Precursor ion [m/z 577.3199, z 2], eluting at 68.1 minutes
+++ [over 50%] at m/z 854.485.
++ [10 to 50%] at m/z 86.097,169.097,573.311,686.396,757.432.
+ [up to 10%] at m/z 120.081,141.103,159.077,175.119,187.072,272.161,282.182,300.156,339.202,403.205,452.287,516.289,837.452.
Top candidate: DAIPALGLGNGR
Match confidence: 99%
Modified residues: none | Calculated mass: 1152.6251 Da | Mass error: +0.1 ppm | Explained intensity: 99% | Backbone bonds with an ion: 8 of 11 | Protein: N-acetylglucosamine-6-phosphate deacetylase (AMDHD2, Q9Y303) | Taxon: Homo sapiens | Observed mass: 1152.625 Da | Residues whose order the peaks leave open: D1-A2, G9-G11
Marked peaks: 86.10 (L/I immonium), 141.10 (internal PA-CO), 159.08 (a2), 169.10 (internal PA), 175.12 (y1), 187.07 (b2), 272.16 (a3), 282.18 (internal AIP), 300.16 (b3), 339.20 (internal PALG), 403.21 (y4), 452.29 (internal PALGL), 516.29 (y5), 573.31 (y6), 686.40 (y7), 757.43 (y8), 837.45 (y9-NH3), 854.49 (y9)

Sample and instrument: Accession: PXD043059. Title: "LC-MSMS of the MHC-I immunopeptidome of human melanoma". Sample: Homo sapiens. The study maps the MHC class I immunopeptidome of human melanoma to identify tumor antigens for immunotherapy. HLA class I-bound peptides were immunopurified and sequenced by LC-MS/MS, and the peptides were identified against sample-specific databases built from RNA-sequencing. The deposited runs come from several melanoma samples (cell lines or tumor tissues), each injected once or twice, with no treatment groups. Conditions of this sample: extract: MHC class I immunoprecipitated peptides. Proteolytic digestion was not part of the sample preparation. The spectra were recorded on orbitrap.